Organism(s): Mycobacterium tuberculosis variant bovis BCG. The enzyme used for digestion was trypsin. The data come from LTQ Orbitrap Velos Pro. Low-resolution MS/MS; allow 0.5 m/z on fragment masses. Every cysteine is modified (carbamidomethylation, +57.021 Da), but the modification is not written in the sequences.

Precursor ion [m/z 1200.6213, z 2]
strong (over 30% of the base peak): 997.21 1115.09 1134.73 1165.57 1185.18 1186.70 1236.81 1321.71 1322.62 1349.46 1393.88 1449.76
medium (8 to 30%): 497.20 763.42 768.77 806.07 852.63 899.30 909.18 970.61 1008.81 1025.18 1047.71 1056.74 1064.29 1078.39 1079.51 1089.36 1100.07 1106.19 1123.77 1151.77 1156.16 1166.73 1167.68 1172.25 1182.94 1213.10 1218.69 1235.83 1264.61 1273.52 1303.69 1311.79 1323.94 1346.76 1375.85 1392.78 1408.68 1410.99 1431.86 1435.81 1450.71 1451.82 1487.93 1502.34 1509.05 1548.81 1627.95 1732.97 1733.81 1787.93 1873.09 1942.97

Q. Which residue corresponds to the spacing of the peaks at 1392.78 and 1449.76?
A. The observed gap, 56.98, agrees with the residue mass of glycine (G), 57.02.

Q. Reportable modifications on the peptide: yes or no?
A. None to report.

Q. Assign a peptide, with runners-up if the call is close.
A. VVGDLALALVGAGVSADEFASDPAR
Assignment confidence: 0.99

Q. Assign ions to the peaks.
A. 763.42: y7, 852.63: b9, 1008.81: b11, 1064.29: y22-H2O²⁺, 1165.57: y11, 1166.73: y11 M+1, 1235.83: b14, 1264.61: y12, 1303.69: y13-H2O, 1321.71: y13, 1322.62: y13 M+1, 1375.85: b16-H2O, 1392.78: y14, 1393.88: b16, 1449.76: y15, 1450.71: y15 M+1, 1548.81: y16, 1732.97: y18, 1733.81: y18 M+1, 1942.97: b21

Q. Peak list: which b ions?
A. b9, b11, b14, b16 and b21.

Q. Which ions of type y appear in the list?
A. y7, y11, y12, y13, y14, y15, y16 and y18.